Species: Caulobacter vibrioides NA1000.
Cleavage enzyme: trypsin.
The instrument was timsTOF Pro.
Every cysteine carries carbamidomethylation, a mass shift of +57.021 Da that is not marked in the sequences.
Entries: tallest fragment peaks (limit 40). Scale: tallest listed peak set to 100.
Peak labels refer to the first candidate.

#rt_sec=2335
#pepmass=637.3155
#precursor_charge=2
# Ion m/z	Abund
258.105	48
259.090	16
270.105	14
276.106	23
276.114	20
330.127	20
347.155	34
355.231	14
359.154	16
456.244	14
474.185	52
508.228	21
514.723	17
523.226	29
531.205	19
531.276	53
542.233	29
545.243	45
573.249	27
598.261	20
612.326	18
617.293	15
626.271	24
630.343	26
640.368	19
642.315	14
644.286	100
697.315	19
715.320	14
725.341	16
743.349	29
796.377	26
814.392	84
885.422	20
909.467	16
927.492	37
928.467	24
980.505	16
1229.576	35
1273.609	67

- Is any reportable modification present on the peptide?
  The answer is no.

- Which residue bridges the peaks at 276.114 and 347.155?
  The two peaks differ by 71.041; this matches alanine (A), residue mass 71.037.

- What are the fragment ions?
  258.105: y2-H2O
259.090: y2-NH3
270.105: b3-H2O
276.114: y2
330.127: y3-NH3
347.155: y3
355.231: internal-VALA
359.154: b4
474.185: b5
531.205: b6
531.276: y5
612.326: y6-H2O
626.271: b7-H2O
630.343: y6
644.286: b7
725.341: b8-H2O
743.349: b8
796.377: b9-H2O
814.392: b9
909.467: b10-H2O
927.492: b10
980.505: b11-H2O

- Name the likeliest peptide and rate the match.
  ATDADGLVALAQE 0.99